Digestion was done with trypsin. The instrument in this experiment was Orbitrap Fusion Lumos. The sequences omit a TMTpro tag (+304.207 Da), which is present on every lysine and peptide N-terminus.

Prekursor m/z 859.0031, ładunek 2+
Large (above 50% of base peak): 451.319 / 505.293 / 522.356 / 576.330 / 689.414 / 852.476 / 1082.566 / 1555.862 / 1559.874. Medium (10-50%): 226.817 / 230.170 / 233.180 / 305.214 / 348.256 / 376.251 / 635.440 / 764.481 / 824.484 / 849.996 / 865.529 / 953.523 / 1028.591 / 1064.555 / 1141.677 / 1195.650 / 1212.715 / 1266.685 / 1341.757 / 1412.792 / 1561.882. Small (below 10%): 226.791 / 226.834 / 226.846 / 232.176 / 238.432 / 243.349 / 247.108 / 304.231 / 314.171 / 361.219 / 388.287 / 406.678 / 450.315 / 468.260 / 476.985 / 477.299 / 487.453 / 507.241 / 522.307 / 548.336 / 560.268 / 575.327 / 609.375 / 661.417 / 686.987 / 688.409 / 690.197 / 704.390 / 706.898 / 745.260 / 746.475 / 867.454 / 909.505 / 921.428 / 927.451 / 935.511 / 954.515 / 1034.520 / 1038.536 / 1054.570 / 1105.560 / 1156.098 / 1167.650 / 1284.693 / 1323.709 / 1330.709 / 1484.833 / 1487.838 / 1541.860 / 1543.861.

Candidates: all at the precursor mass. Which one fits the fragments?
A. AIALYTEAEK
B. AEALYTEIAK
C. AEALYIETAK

Answer: B, AEALYTEIAK. The matched b and y ions number 4 for A, 18 for B and 14 for C.

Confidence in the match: very strong, 99%
Fragment ions: 451.319 y1, 522.356 y2, 635.440 y3, 764.481 y4, 865.529 y5, 1028.591 y6, 1141.677 y7, 1212.715 y8, 1341.757 y9, 376.251 b1, 505.293 b2, 576.330 b3, 689.414 b4, 852.476 b5, 953.523 b6, 1082.566 b7, 1195.650 b8, 1266.685 b9, 746.475 y4-18, 935.511 b6-18, 1064.555 b7-18, 348.256 a1, 477.299 a2, 548.336 a3, 661.417 a4, 824.484 a5, 1054.570 a7, 1167.650 a8, 849.996 prec-18(2+), 314.171 int(EAL), 507.241 int(LYTE), 305.214 intact tag